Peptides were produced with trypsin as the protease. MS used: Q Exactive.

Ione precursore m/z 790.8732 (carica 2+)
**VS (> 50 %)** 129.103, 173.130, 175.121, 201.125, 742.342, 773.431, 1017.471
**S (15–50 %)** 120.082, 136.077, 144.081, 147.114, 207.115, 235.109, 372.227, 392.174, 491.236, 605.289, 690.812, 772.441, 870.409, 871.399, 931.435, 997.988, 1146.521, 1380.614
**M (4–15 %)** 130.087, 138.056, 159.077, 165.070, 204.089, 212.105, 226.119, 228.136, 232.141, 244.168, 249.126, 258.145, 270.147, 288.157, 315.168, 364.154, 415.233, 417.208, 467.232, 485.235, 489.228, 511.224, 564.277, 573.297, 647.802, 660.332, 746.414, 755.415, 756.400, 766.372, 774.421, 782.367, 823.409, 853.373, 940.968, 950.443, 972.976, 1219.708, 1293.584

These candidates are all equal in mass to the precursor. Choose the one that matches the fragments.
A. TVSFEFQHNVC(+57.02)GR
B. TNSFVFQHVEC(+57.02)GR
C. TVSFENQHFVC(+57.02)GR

Candidate A. Matched b and y fragment ions: 15 for A, 3 for B and 12 for C.

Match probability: 99%
Matched peaks: 120.082 Imm-F, 173.130 a(2), 175.121 y(1), 201.125 b(2), 207.115 internal SF-28, 232.141 y(2), 235.109 internal SF, 270.147 b(3)-18, 288.157 b(3), 364.154 internal SFE, 392.174 y(3), 417.208 b(4)-18, 491.236 y(4), 511.224 internal SFEF, 564.277 b(5), 605.289 y(5), 690.812 y(11)^2, 742.342 y(6), 782.367 prec-17^2, 853.373 y(7)-17, 870.409 y(7), 1017.471 y(8), 1146.521 y(9), 1293.584 y(10), 1380.614 y(11)